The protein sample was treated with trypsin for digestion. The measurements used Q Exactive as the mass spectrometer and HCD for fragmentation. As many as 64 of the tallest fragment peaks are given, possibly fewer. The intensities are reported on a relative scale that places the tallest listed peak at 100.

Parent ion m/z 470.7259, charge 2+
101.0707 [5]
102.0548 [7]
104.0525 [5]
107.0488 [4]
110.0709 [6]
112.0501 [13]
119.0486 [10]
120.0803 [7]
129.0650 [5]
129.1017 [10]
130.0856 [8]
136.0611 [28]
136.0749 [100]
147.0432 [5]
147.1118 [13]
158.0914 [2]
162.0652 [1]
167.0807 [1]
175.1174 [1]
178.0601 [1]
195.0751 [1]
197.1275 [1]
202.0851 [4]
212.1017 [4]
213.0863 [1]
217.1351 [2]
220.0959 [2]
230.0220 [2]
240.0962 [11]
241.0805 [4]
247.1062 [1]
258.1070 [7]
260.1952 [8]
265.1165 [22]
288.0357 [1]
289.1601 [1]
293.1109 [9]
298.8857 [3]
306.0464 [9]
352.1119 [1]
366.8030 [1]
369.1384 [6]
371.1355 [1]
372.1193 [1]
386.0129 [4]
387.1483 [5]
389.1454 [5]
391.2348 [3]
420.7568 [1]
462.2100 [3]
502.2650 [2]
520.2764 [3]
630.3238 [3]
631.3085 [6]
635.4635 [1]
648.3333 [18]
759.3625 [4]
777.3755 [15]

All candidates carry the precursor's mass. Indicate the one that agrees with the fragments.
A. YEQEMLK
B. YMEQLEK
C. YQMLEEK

Option A. A count of matched b and y ions gives 7 for A, 2 for B and 2 for C.

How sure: 0.99
Ion assignments: Q immonium = 101.0707 | E immonium = 102.0548 | M immonium = 104.0525 | y1-H2O = 129.1017 | y1-NH3 = 130.0856 | Y immonium = 136.0749 | y1 = 147.1118 | EQ-H2O internal = 240.0962 | EQ internal = 258.1070 | y2 = 260.1952 | a2 = 265.1165 | b2 = 293.1109 | EQE-H2O internal = 369.1384 | QEM-H2O internal = 371.1355 | EQE internal = 387.1483 | QEM internal = 389.1454 | y3 = 391.2348 | parent-NH3(2+) = 462.2100 | y4-H2O = 502.2650 | y4 = 520.2764 | y5-H2O = 630.3238 | y5-NH3 = 631.3085 | y5 = 648.3333 | y6-H2O = 759.3625 | y6 = 777.3755